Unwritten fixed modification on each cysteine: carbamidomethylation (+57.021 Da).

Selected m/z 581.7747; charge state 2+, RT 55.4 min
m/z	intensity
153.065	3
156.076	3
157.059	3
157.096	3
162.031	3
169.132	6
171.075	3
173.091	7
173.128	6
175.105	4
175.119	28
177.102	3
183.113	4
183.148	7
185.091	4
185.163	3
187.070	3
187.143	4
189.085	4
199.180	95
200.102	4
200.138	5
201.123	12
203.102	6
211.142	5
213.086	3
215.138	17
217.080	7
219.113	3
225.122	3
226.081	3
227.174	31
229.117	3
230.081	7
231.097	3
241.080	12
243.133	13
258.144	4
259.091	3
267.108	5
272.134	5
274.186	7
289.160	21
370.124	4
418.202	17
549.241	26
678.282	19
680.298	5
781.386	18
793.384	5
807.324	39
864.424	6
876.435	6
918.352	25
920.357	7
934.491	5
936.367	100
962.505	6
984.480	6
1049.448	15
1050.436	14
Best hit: LLEEEMENR
Posterior probability: 0.99
Monoisotopic mass: 1161.5336 Da; Precursor error: +1.1 ppm; Matched intensity: 68%; Bond coverage: 8 of 8; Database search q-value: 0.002; Measured neutral mass: 1161.535 Da; Order taken from the database: none
Fragment ions: 936.367 y7, 199.180 a2, 807.324 y6, 227.174 b2, 175.119 y1, 549.241 y4, 918.352 y7-H2O, 289.160 y2, 678.282 y5, 215.138 int. LE-CO, 418.202 y3, 1049.448 y8, 243.133 int. LE, 241.080 int. EE-H2O, 272.134 y2-NH3, 259.091 int. EE, 231.097 int. EE-CO, 225.122 int. LE-H2O

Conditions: Protease for the digest: trypsin. The measurements were made on Q Exactive.